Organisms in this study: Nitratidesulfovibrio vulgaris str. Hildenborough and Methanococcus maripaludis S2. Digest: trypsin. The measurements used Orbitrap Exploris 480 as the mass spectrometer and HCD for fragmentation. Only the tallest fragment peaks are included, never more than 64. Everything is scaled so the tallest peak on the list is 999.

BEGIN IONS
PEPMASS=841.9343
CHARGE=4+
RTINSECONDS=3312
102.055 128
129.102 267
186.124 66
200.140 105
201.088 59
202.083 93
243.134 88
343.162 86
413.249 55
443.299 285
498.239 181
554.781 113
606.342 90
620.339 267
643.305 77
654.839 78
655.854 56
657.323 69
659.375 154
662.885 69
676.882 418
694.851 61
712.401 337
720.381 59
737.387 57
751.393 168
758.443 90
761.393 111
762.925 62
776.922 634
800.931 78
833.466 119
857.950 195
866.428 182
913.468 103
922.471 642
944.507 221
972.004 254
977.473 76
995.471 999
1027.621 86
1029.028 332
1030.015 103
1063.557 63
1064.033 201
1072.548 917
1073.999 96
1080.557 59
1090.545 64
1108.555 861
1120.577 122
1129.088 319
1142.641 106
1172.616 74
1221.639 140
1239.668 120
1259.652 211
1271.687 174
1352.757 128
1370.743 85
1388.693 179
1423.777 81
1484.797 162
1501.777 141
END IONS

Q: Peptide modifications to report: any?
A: No, nothing to report.

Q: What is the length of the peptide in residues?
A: The peptide is 31 residues long.

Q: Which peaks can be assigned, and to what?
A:
| m/z | ion |
|---|---|
| 102.055 | imm E |
| 129.102 | y1-H2O+ |
| 202.083 | int. SN |
| 243.134 | int. EI |
| 343.162 | int. NVE |
| 443.299 | y4+ |
| 498.239 | b9++ |
| 554.781 | b10++ |
| 654.839 | b12++ |
| 659.375 | y6+ |
| 694.851 | y13++ |
| 737.387 | b7+ |
| 751.393 | y14++ |
| 758.443 | y7+ |
| 761.393 | b14++ |
| 800.931 | y15++ |
| 857.950 | y16++ |
| 866.428 | b8+ |
| 913.468 | y17-H2O++ |
| 922.471 | y17++ |
| 944.507 | y9+ |
| 972.004 | y18++ |
| 995.471 | b9+ |
| 1029.028 | y19++ |
| 1064.033 | y20-NH3++ |
| 1072.548 | y20++ |
| 1080.557 | a10+ |
| 1090.545 | b10-H2O+ |
| 1108.555 | b10+ |
| 1120.577 | y21-NH3++ |
| 1129.088 | y21++ |
| 1172.616 | y11+ |
| 1221.639 | b11+ |
| 1259.652 | y12+ |
| 1388.693 | y13+ |
| 1501.777 | y14+ |

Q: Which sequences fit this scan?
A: KLSFSSSEEIISNVENVLESVEGEVSEPAKK
Assignment confidence: 0.99
Probably co-isolated: AKNVEDAIRELIAEI (2+), giving b2+ 200.140, b4+ 413.249, b6+ 657.323, y9+ 1027.621, y10+ 1142.641, b11+ 1239.668, y11+ 1271.687, b12+ 1352.757, y13+ 1484.797